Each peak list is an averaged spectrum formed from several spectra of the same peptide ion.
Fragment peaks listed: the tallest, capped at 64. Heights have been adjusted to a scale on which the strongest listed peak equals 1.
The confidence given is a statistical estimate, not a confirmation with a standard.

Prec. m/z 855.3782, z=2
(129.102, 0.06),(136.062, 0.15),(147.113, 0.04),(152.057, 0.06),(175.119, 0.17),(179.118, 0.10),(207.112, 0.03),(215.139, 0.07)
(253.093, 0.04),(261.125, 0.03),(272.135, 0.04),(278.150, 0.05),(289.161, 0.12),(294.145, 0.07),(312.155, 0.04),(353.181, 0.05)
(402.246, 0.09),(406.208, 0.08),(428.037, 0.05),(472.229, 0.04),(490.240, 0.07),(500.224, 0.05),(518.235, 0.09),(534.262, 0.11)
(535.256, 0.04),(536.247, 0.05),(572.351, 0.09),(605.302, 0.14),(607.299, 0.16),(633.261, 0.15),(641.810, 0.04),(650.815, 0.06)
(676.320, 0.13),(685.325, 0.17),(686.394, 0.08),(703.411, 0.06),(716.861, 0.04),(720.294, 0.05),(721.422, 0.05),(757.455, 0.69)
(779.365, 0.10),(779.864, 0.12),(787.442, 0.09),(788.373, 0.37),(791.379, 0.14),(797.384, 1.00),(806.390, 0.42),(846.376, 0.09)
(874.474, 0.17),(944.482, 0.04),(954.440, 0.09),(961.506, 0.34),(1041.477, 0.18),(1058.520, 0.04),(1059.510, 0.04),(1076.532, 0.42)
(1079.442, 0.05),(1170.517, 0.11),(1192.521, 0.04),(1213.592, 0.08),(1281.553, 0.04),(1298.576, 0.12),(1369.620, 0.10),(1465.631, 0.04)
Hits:
1. EIS(+79.97)SHDSSTNGLINR | possible
2. EISS(+79.97)HDSSTNGLINR | unlikely
Source protein: Glucose-6-phosphate isomerase (pgi, P0A6T1)
Protein's organism: Escherichia coli
Fragment ions, taking the likeliest candidate: {"175.119": "y1", "289.161": "y2", "402.246": "y3", "572.351": "y5", "686.394": "y6", "787.442": "y7", "874.474": "y8", "961.506": "y9", "1076.532": "y10", "1213.592": "y11", "607.299": "y11++", "650.815": "y12++", "272.135": "y2-NH3", "944.482": "y9-NH3", "1058.520": "y10-H2O", "1059.510": "y10-NH3", "641.810": "y12-H2O++", "685.325": "y13-H3PO4++", "312.155": "b3-H3PO4", "536.247": "b5-H3PO4", "215.139": "a2", "806.390": "parent-H3PO4++", "846.376": "parent-H2O++"}

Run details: Source organism: Escherichia coli. Fragmented by HCD.